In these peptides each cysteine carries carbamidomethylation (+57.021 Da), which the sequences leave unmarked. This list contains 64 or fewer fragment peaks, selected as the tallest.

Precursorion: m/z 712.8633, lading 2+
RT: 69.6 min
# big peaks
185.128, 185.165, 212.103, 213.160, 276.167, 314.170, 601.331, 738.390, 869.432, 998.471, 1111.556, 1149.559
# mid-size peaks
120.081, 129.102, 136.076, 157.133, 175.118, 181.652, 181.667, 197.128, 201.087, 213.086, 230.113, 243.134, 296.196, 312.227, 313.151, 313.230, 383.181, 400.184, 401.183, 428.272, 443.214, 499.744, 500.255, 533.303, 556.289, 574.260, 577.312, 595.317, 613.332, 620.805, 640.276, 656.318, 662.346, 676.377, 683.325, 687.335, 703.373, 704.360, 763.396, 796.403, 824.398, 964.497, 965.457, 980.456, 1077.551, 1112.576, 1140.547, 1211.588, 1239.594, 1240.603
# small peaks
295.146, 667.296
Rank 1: IAELEMHPLDTR, 0.99
Modified residues: none; Molecular formula: C61H101N17O20S; Share of listed intensity explained: 61%; Bonds covered: 9 of 11; Order not fixed by the main ion series: P8-D10
Assigned peaks:
a_2 157.133
y_1 175.118
b_2 185.128
internal AE 201.087
internal EL 243.134
y_2 276.167
b_3 314.170
internal AELE 443.214
y_8²⁺ 499.744
b_5 556.289
y_5 601.331
y_10²⁺ 620.805
y_11²⁺ 656.318
b_6 687.335
precursor-NH3²⁺ 704.360
y_6 738.390
a_7 796.403
b_7 824.398
y_7 869.432
y_8-H2O 980.456
y_8 998.471
y_9 1111.556
b_10 1149.559
y_10 1240.603

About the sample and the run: The sample derives from Mycobacterium tuberculosis H37Rv. Proteins were subjected to digestion with trypsin. Instrument | Orbitrap Eclipse.